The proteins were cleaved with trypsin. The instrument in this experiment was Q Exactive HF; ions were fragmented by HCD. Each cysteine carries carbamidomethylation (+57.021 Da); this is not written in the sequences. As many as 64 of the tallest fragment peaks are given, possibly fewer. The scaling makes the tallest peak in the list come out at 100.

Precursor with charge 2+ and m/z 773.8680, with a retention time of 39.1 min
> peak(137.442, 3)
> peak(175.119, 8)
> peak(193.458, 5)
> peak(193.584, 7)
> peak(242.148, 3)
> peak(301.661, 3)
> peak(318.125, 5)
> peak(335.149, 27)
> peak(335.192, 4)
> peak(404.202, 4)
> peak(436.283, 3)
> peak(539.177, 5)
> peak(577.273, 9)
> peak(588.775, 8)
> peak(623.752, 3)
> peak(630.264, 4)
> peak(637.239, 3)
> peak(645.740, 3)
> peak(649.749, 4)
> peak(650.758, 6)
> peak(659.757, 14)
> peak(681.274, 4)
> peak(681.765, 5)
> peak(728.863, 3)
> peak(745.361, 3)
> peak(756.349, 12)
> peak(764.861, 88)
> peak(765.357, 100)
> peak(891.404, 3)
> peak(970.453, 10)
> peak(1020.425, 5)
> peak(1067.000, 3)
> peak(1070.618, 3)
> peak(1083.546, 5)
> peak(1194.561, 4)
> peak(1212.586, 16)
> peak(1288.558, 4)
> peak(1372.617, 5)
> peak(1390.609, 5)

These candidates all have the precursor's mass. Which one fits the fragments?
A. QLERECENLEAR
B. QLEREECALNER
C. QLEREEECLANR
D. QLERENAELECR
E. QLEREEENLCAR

Option D, QLERENAELECR.

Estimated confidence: 0.99
Assigned peaks: 175.119: y1 | 242.148: b2 | 318.125: y2-NH3 | 335.149: y2 | 577.273: y4 | 588.775: y9^2 | 764.861: prec-H2O^2 | 765.357: prec-NH3^2 | 891.404: y7 | 970.453: b8 | 1020.425: y8 | 1083.546: b9 | 1194.561: b10-H2O | 1212.586: b10 | 1288.558: y10-NH3 | 1372.617: b11